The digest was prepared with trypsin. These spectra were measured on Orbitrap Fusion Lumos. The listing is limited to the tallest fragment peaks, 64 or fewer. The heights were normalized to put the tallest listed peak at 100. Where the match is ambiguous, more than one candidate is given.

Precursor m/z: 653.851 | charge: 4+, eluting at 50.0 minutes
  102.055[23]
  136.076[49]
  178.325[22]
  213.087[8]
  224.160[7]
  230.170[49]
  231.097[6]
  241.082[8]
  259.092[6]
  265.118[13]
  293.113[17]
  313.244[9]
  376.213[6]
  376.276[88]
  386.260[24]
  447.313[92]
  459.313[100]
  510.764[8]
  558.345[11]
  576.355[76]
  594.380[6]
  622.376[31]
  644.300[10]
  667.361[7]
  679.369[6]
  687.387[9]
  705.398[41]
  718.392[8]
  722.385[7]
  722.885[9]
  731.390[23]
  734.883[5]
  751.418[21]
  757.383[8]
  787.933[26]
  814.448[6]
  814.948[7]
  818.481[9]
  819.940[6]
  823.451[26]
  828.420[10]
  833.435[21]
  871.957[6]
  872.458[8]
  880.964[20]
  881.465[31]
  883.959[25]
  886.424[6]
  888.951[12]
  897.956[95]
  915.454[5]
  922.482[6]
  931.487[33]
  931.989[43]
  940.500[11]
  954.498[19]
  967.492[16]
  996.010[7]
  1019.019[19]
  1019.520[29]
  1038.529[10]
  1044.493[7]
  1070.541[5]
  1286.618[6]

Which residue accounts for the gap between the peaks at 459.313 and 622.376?
gap=163.063; residue=tyrosine (Y); residue mass=163.063

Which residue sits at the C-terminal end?
Lysine [K].

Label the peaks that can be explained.
- y1+ +K(+229.16), 376.276
- y2+ +A, 447.313
- y2++, 224.160
- y3+ +E, 576.355
- y4+ +E, 705.398
- y5+ +L, 818.481
- y9++, 667.361
- y10++ +Q, 731.390
- y11++ +I, 787.933
- y12++ +A, 823.451
- y13++ +D, 880.964
- y14++ +T, 931.487
- y15++ +E, 996.010
- b2+ +TK(+229.16), 459.313
- b3+ +Y, 622.376
- b4+ +E, 751.418
- b4++, 376.213
- b6+ +TD, 967.492
- b7+ +A, 1038.529
- b10++ +IQR, 718.392
- b12++ +TE, 833.435
- b13++ +E, 897.956
- b14++ +L, 954.498
- b15++ +E, 1019.019
- y3-H2O+, 558.345
- y4-H2O+, 687.387
- y10-H2O++, 722.385
- y12-H2O++, 814.448
- y13-H2O++, 871.957
- y13-NH3++, 872.458
- y14-H2O++, 922.482
- b7-H2O++, 510.764
- b13-H2O++, 888.951
- a3+, 594.380
- internal ET-H2O, 213.087
- internal ET, 231.097
- internal EE-H2O, 241.082
- internal EE, 259.092
- internal YE-CO, 265.118
- internal YE, 293.113
- Imm-E, 102.055
- Imm-Y, 136.076
- whole tag, 230.170
- y10-H2O++ M+1, 722.885
- y12-H2O++ M+1, 814.948
- y13++ M+1, 881.465
- y14++ M+1, 931.989
- b15++ M+1, 1019.520

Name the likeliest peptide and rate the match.
1. TK(+229.16)YETDAIQRTEELEEAK(+229.16)	0.99

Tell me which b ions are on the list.
b2, b3, b4, b6, b7, b10, b12, b13, b14 and b15.